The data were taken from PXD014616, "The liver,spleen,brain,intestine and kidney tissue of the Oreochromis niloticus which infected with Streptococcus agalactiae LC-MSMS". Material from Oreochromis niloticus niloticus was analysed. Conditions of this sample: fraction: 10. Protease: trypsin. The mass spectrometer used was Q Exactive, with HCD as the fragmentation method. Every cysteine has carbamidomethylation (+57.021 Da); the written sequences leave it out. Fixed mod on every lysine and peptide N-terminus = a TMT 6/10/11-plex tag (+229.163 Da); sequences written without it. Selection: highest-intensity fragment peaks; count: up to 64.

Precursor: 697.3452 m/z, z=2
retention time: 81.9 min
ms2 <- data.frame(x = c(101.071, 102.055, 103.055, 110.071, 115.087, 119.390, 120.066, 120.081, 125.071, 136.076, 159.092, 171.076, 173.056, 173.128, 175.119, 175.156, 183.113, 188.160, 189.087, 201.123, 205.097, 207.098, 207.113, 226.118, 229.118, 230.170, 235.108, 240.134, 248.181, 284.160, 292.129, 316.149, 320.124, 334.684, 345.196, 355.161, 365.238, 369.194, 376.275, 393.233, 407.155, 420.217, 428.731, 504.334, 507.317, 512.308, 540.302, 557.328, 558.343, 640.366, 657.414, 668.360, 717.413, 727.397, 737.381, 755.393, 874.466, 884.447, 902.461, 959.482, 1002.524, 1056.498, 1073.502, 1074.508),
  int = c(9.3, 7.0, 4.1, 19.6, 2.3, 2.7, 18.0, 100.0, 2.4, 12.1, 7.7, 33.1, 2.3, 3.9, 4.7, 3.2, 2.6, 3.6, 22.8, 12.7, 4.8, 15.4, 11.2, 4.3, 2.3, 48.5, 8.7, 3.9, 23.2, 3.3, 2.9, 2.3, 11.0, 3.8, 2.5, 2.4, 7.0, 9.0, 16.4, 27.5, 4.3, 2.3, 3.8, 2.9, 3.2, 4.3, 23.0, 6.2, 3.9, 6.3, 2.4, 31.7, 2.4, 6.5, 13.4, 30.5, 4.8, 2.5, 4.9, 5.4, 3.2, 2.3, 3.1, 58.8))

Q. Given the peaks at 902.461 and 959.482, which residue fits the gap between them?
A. The gap amounts to 57.021; the matching residue is glycine (G) at residue mass 57.021.

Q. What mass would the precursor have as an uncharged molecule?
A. The expression (m/z − 1.00728) × 2 evaluates to 1392.676 Da.

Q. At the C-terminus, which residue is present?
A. T, that is, threonine.

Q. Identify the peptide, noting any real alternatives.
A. YFQSFGDLST - confident, 99%

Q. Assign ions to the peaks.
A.
* 101.071 = Q immonium
* 102.055 = y1-H2O
* 120.066 = y1
* 120.081 = F immonium
* 136.076 = Y immonium
* 173.056 = int GD
* 173.128 = int LS-CO
* 183.113 = int LS-H2O
* 189.087 = y2-H2O
* 201.123 = int LS
* 205.097 = int FG
* 207.098 = y2
* 207.113 = int SF-CO
* 229.118 = int DL
* 230.170 = intact tag
* 235.108 = int SF
* 292.129 = int SFG
* 316.149 = int DLS
* 320.124 = int FGD
* 365.238 = a1
* 393.233 = b1
* 407.155 = int SFGD
* 512.308 = a2
* 540.302 = b2
* 640.366 = a3
* 668.360 = b3
* 727.397 = a4
* 737.381 = b4-H2O
* 755.393 = b4
* 874.466 = a5
* 884.447 = b5-H2O
* 902.461 = b5
* 959.482 = b6
* 1056.498 = b7-H2O
* 1074.508 = b7

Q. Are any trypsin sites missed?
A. The peptide contains none.

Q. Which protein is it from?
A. Hemoglobin subunit epsilon 1 (HBE1, A0A669DNM1), residues 42 to 51.

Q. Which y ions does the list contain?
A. y1 and y2.